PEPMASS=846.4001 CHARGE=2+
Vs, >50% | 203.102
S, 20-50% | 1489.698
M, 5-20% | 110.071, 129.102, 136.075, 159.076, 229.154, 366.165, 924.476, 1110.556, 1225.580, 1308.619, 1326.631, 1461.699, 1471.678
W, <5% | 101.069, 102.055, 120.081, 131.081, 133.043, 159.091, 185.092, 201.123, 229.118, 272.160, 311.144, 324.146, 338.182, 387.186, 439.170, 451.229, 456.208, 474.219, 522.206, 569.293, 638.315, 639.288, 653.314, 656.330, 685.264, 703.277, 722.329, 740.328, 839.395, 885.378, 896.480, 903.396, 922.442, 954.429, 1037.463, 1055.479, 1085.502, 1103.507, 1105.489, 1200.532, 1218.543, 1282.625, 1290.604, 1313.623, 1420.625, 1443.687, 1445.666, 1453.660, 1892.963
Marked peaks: imm(H) 110.071; a2+ 131.081; imm(Y) 136.075; b2+ 159.076; imm(W) 159.091; y2-H2O+ 185.092; int(SI) 201.123; y2+ 203.102; int(ID) 229.118; b3+ 272.160; int(HW) 324.146; int(SLH) 338.182; y3+ 366.165; b4+ 387.186; int(HWD) 439.170; b5-H2O+ 456.208; b5+ 474.219; b6-H2O+ 569.293; y11++ 653.314; b7-H2O+ 656.330; a9+ 896.480; b9+ 924.476; y9+ 1105.489; b10+ 1110.556; b11+ 1225.580; b12-H2O+ 1308.619; b12+ 1326.631; y12+ 1420.625; a13+ 1461.699; b13-H2O+ 1471.678; b13+ 1489.698
Rank 1: SAIDSISLHWDTYPS
Probability correct: 0.99
Chemical formula: C76H110N18O26; Explained intensity: 74%; Bonds covered: 10 of 14; Source protein: Zymogen granule membrane protein 16 (Zg16, Q8K0C5); Position in protein: 148-162; Species: Mus musculus; Neutral mass: 1690.786 Da; Stretches of unproven order: S1-A2, S7-H9, P14-S15

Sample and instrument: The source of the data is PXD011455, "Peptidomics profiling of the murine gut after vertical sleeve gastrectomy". The analysed material came from Mus musculus. Sample details: extract: 80% acetonitrile supernatant, HLB solid phase extraction, reduced and alkylated peptides. Was there a digestion step? No, the peptides were measured without protease treatment. Recorded on Q Exactive.